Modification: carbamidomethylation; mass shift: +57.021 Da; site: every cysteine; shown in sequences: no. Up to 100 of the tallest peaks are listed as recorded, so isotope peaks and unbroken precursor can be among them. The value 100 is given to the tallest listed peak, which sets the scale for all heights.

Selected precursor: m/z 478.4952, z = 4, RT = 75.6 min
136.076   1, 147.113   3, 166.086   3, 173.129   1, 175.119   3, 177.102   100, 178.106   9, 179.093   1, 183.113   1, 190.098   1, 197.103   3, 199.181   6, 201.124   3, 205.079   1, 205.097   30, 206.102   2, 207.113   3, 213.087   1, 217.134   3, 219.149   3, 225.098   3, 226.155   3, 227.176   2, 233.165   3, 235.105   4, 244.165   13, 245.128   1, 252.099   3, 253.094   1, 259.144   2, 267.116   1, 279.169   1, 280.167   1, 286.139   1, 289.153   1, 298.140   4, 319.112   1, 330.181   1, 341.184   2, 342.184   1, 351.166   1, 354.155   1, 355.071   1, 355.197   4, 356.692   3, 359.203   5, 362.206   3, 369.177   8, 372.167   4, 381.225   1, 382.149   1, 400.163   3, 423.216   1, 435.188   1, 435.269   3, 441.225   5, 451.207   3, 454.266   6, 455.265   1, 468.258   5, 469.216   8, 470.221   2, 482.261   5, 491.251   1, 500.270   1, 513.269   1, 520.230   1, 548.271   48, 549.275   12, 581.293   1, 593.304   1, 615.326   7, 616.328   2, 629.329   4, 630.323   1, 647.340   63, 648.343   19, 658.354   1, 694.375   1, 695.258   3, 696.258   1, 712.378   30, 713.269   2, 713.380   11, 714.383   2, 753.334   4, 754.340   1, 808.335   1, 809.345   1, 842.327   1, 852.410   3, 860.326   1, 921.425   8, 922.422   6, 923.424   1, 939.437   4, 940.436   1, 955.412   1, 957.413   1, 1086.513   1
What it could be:
#1 ILNHDCVSFLPFSHPK (prob. 99%)
Mods: only the fixed ones
Intensity explained: 21%
Bonds covered: 12 of 15
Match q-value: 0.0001
Measured neutral mass: 1909.952 Da
Peak assignments: y1 147.113; y2 244.165; y3 381.225; y4 468.258; y5 615.326; y6 712.378; y6^2 356.692; b2 227.176; b5 593.304; b6 753.334; b7 852.410; b8 939.437; b9 1086.513; y2-H2O 226.155; y6-H2O 694.375; b8-H2O 921.425; a2 199.181; y5 isotope 616.328; y6 isotope 713.380; y6 2nd isotope 714.383; b6 isotope 754.340; b8-H2O isotope 922.422; b8-H2O 2nd isotope 923.424; b8 isotope 940.436

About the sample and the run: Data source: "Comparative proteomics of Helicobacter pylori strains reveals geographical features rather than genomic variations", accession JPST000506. Recorded for this sample: organism: Helicobacter pylori. Proteins were cut into peptides with trypsin.